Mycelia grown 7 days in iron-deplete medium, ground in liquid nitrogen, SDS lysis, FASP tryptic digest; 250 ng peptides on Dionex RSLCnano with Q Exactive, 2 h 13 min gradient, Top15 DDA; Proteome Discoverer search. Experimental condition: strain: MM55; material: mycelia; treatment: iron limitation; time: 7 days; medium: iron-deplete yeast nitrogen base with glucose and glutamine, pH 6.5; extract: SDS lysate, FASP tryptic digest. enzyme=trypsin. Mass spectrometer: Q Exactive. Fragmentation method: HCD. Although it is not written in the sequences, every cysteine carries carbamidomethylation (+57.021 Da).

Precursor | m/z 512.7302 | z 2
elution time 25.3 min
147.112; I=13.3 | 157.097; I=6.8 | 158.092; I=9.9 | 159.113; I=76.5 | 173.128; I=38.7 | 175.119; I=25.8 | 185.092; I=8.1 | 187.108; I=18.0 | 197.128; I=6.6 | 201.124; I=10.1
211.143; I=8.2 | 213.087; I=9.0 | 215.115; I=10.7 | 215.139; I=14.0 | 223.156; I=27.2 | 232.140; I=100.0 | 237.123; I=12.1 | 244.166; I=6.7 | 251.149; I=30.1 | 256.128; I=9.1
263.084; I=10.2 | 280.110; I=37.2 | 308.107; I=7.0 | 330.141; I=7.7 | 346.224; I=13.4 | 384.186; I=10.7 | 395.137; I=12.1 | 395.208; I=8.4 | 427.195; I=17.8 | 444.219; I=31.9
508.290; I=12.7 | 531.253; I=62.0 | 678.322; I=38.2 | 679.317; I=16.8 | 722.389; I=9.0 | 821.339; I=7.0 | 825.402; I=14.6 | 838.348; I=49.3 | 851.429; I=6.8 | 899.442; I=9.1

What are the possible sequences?
SVCFSPDGR
Assignment confidence: 0.99

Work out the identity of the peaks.
157.097 → int(SP-CO)
158.092 → y1-NH3
159.113 → a2
175.119 → y1
185.092 → int(SP)
187.108 → b2
213.087 → int(PD)
215.115 → y2-NH3
232.140 → y2
280.110 → int(CF-CO)
308.107 → int(CF)
330.141 → y3-NH3
395.137 → int(CFS)
427.195 → y4-NH3
444.219 → y4
531.253 → y5
678.322 → y6
838.348 → y7